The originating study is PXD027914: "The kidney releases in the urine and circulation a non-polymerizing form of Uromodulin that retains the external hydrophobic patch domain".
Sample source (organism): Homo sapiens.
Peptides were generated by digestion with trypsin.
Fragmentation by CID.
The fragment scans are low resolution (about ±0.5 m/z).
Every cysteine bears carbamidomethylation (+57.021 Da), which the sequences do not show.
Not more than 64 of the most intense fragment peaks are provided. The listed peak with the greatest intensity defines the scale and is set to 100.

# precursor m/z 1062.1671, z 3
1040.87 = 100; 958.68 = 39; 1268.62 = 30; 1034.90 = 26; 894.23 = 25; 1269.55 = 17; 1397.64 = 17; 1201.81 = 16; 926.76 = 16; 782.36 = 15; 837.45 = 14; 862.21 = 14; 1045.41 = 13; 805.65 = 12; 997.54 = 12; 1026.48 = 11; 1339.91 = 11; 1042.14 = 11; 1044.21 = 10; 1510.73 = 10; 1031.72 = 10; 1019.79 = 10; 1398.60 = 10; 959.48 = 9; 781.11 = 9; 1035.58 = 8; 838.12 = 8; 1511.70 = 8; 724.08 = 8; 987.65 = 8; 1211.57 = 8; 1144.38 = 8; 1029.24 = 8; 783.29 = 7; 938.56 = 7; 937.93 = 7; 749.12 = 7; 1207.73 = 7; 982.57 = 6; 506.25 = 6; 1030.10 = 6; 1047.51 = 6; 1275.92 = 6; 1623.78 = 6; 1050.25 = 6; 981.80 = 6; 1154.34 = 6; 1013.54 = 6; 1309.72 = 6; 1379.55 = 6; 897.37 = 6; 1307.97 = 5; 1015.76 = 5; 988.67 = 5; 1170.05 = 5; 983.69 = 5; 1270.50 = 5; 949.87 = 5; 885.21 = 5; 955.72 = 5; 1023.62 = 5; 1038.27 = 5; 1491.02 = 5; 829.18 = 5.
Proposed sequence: M(+15.99)RLEKEIETYHNLLEGGQEDFESSGAGK as its M+1 isotope 60%; or M(+15.99)RLEKEIETYHN(+0.98)LLEGGQEDFESSGAGK 25%
Deamidation and a 13C precursor both add about 1 Da.
Source protein: Keratin, type I cytoskeletal 9 (KRT9, P35527)
Protein positions: 445-472
Fragment ions, taking the likeliest candidate:
y6 506.25
b11^2 724.08
b12^2 781.11
y8 782.36
y8+i 783.29
b13^2 or y23^3 837.45
b14^2 894.23
y9 897.37
y18^2 937.93
b15^2 958.68
b17^2 1015.76
y19^2 1019.79
y10 1026.48
b19^2 1144.38
b20^2 1201.81
y12 1211.57
y13 1268.62
y13+i 1269.55
b10 1309.72
b22^2 1339.91
y14 1397.64
y14+i 1398.60
b26^2 1491.02
y15 1510.73
y15+i 1511.70
y16 1623.78